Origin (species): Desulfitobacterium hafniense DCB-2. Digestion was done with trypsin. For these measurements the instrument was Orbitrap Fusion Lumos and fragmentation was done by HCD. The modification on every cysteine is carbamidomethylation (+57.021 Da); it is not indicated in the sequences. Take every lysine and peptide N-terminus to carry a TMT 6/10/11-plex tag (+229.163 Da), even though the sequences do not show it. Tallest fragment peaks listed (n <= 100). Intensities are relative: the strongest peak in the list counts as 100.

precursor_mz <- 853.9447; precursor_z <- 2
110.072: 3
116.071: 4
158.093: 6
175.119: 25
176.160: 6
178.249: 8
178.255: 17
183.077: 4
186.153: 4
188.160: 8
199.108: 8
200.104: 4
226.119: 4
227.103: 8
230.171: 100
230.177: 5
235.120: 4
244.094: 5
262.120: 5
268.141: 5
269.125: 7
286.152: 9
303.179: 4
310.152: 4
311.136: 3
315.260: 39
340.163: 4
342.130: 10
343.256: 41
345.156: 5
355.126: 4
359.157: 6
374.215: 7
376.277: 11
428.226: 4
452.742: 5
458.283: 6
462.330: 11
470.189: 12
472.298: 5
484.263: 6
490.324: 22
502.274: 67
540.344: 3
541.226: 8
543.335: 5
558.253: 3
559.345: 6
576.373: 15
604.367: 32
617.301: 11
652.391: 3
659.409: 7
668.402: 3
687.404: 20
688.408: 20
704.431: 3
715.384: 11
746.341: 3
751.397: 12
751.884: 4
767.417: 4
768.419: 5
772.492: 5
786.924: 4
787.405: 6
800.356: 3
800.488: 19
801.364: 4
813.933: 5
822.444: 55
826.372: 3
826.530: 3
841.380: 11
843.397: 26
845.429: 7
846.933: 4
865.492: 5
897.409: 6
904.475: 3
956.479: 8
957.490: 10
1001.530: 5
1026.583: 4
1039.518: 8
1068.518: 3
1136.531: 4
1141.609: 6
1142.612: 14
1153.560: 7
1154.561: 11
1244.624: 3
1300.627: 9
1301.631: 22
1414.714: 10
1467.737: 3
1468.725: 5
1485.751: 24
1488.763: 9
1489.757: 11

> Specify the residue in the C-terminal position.
Arginine, i.e. R.

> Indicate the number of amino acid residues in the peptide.
It has 12 residues.

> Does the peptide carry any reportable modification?
Yes. Modification list: oxidation on M4.

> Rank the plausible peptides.
LFNM[Oxidation]LPEDQAQR (prob. 99%)

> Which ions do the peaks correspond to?
| m/z | ion |
|---|---|
| 158.09 | y1-NH3 |
| 175.12 | y1 |
| 230.17 | cleaved tag |
| 286.15 | y2-NH3 |
| 303.18 | y2 |
| 315.26 | a1 |
| 342.13 | int PED |
| 343.26 | b1 |
| 374.22 | y3 |
| 462.33 | a2 |
| 470.19 | int PEDQ |
| 484.26 | y4-H2O |
| 490.32 | b2 |
| 502.27 | y4 |
| 541.23 | int PEDQA |
| 576.37 | a3 |
| 604.37 | b3 |
| 617.30 | y5 |
| 687.40 | b4-CH4SO |
| 746.34 | y6 |
| 751.40 | b4 |
| 800.49 | b5-CH4SO |
| 826.37 | y7-NH3 |
| 843.40 | y7 |
| 845.43 | precursor-NH3^2 |
| 956.48 | y8 |
| 1026.58 | b7-CH4SO |
| 1039.52 | y9-CH4SO |
| 1141.61 | b8-CH4SO |
| 1153.56 | y10-CH4SO |
| 1300.63 | y11-CH4SO |